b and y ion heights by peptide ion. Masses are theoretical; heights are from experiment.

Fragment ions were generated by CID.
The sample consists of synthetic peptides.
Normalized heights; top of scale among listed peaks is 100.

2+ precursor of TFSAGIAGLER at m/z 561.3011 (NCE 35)
249.123	27	b2
304.162	6	y2
329.698	2	y6(2+)
336.155	6	b3
407.193	5	b4
417.246	6	y3
437.243	10	y9(2+)
464.214	4	b5
474.267	56	y4
510.777	3	y10(2+)
545.304	67	y5
577.298	16	b6
648.335	21	b7
658.388	12	y6
705.357	3	b8
715.410	46	y7
786.447	18	y8
818.441	4	b9
873.479	100	y9
947.483	5	b10

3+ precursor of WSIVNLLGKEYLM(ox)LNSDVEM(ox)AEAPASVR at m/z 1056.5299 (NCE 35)
361.219	6	y3
432.257	3	y4
474.234	3	y9(2+)
486.271	3	b4
529.309	100	y5
538.756	1	y10(2+)
570.824	4	b10(2+)
588.290	3	y11(2+)
600.314	55	b5
652.356	3	b11(2+)
689.319	5	y13(2+)
708.898	4	b12(2+)
713.398	5	b6
729.389	32	y7
746.341	3	y14(2+)
782.416	8	b13(2+)
800.426	24	y8
802.883	5	y15(2+)
826.482	12	b7
838.958	5	b14(2+)
876.401	8	y16(2+)
883.504	6	b8
895.979	15	b15(2+)
932.943	10	y17(2+)
939.495	12	b16(2+)
947.461	35	y9
997.009	9	b17(2+)
1011.599	12	b9
1014.474	14	y18(2+)
1046.543	5	b18(2+)
1076.504	29	y10
1078.996	8	y19(2+)
1111.064	14	b19(2+)
1140.641	12	b10
1143.043	8	y20(2+)
1171.554	17	y21(2+)
1175.573	15	y11
1184.582	17	b20(2+)
1220.100	23	b21(2+)
1228.096	13	y22(2+)
1284.622	63	b22(2+)
1290.599	17	y12
1303.704	15	b11
1320.140	99	b23(2+)
1341.659	12	y24(2+)
1368.667	3	b24(2+)
1377.631	13	y13
1391.193	3	y25(2+)
1404.185	17	b25(2+)
1416.789	12	b12
1447.701	10	b26(2+)
1491.674	9	y14
1497.235	14	b27(2+)
1563.824	5	b13
1604.758	3	y15
1676.908	5	b14
1751.794	3	y16
1790.951	3	b15

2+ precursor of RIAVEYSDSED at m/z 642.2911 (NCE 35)
270.192	8	b2
341.230	19	b3
350.119	6	y3
366.706	3	b6(2+)
440.298	78	b4
465.146	19	y4
467.735	5	b8(2+)
511.251	3	b9(2+)
552.178	53	y5
569.341	100	b5
575.772	15	b10(2+)
715.242	47	y6
732.404	86	b6
819.436	47	b7
844.284	40	y7
934.463	32	b8
943.353	8	y8
1014.390	4	y9
1021.495	1	b9

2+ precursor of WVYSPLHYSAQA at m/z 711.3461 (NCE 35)
218.114	4	y2
289.151	3	y3
443.725	1	y8(2+)
536.250	25	b4
539.246	4	y5
567.274	1	b9(2+)
602.793	6	b10(2+)
666.822	100	b11(2+)
676.305	8	y6
746.387	3	b6
789.389	3	y7
883.446	5	b7
886.442	75	y8
1046.509	2	b8
1133.542	8	b9
1204.579	18	b10

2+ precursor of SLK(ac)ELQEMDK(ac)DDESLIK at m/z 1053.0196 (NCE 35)
371.229	17	b3
373.281	6	y3
460.313	25	y4
500.271	24	b4
501.252	4	b8(2+)
552.775	4	y9(2+)
558.766	1	b9(2+)
589.356	12	y5
613.356	33	b5
618.295	1	y10(2+)
682.816	2	y11(2+)
701.332	2	b11(2+)
704.383	26	y6
741.414	24	b6
746.845	2	y12(2+)
758.845	3	b12(2+)
803.387	3	y13(2+)
819.409	62	y7
823.367	9	b13(2+)
866.883	4	b14(2+)
867.909	4	y14(2+)
870.457	42	b7
923.425	5	b15(2+)
952.961	35	y15(2+)
979.967	5	b16(2+)
989.515	54	y8
1001.497	42	b8
1009.504	14	y16(2+)
1104.542	100	y9
1116.524	20	b9
1235.582	87	y10
1286.630	28	b10
1364.625	82	y11
1401.657	16	b11
1492.684	40	y12
1516.684	11	b12
1605.768	29	y13
1645.726	16	b13
1732.758	7	b14
1734.810	22	y14
1845.842	7	b15
1958.926	9	b16

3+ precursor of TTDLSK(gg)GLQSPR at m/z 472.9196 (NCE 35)
175.119	9	y1
203.103	16	b2
244.135	5	y4(2+)
272.172	6	y2
300.677	7	y5(2+)
318.130	6	b3
329.188	4	y6(2+)
359.204	28	y3
380.695	2	b6(2+)
409.206	2	b7(2+)
431.214	8	b4
450.257	15	y7(2+)
465.748	3	b8(2+)
487.262	55	y4
493.773	18	y8(2+)
518.246	5	b5
529.777	8	b9(2+)
550.315	19	y9(2+)
573.293	3	b10(2+)
600.346	8	y5
607.828	100	y10(2+)
657.368	12	y6
658.352	12	y11(2+)
760.384	3	b6
817.405	3	b7
930.489	1	b8

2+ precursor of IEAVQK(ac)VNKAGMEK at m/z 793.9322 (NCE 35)
243.134	9	b2
276.155	5	y2
314.171	21	b3
389.200	4	y7(2+)
405.740	1	b7(2+)
407.196	7	y3
413.239	10	b4
438.734	1	y8(2+)
464.217	25	y4
523.787	5	y9(2+)
526.809	1	b9(2+)
535.254	25	y5
541.298	7	b5
587.816	13	y10(2+)
590.838	2	b11(2+)
637.350	29	y11(2+)
656.358	3	b12(2+)
663.349	23	y6
672.869	100	y12(2+)
711.404	21	b6
720.879	7	b13(2+)
737.390	24	y13(2+)
777.392	54	y7
810.472	13	b7
876.461	54	y8
924.515	5	b8
1046.566	54	y9
1052.610	8	b9
1123.647	25	b10
1174.625	40	y10
1180.668	11	b11
1273.693	8	y11
1311.709	15	b12
1344.730	10	y12
1440.752	23	b13

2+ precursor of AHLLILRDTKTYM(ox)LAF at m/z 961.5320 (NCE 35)
322.187	13	b3
435.271	11	b4
497.243	8	y4
548.355	13	b5
660.306	8	y5
661.440	16	b6
713.414	5	b12(2+)
744.400	8	y12(2+)
761.354	8	y6
786.932	18	b13(2+)
800.942	3	y13(2+)
817.541	21	b7
843.474	29	b14(2+)
857.484	13	y14(2+)
878.993	100	b15(2+)
889.449	8	y7
926.013	11	y15(2+)
932.568	58	b8
990.496	24	y8
1033.615	29	b9
1105.523	5	y9
1161.710	45	b10
1261.625	8	y10
1262.758	16	b11
1374.709	8	y11
1425.821	18	b12
1487.793	5	y12
1600.877	3	y13

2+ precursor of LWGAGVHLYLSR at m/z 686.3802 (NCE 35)
262.151	4	y2
300.171	10	b2
357.192	9	b3
375.235	9	y3
394.724	9	y6(2+)
428.229	4	b4
444.259	2	y7(2+)
472.769	6	y8(2+)
485.251	5	b5
508.288	14	y9(2+)
536.799	100	y10(2+)
538.298	35	y4
555.808	2	b10(2+)
584.319	14	b6
599.324	1	b11(2+)
629.838	63	y11(2+)
651.382	31	y5
721.378	14	b7
788.441	95	y6
834.462	19	b8
887.510	14	y7
944.531	47	y8
997.525	11	b9
1015.568	11	y9
1072.590	82	y10
1110.609	8	b10
1197.641	4	b11

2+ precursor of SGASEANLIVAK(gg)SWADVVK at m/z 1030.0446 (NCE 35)
345.250	5	y3
432.173	2	b5
460.277	11	y4
503.210	4	b6
531.314	11	y5
559.304	4	y9(2+)
608.838	1	y10(2+)
617.253	4	b7
628.336	2	b12(2+)
665.380	2	y11(2+)
717.393	18	y6
721.922	2	y12(2+)
730.337	21	b8
764.891	3	b14(2+)
778.943	2	y13(2+)
800.410	2	b15(2+)
804.425	71	y7
814.462	7	y14(2+)
843.421	22	b9
857.923	2	b16(2+)
878.983	3	y15(2+)
907.458	8	b17(2+)
922.499	9	y16(2+)
942.489	20	b10
956.992	3	b18(2+)
958.018	6	y17(2+)
986.529	3	y18(2+)
1013.526	13	b11
1046.563	38	y8
1117.600	91	y9
1216.668	100	y10
1255.664	20	b12
1329.753	58	y11
1342.696	6	b13
1442.837	15	y12
1528.775	3	b14
1556.880	16	y13
1599.812	7	b15
1627.917	6	y14
1714.839	5	b16
1813.908	4	b17
1912.976	3	b18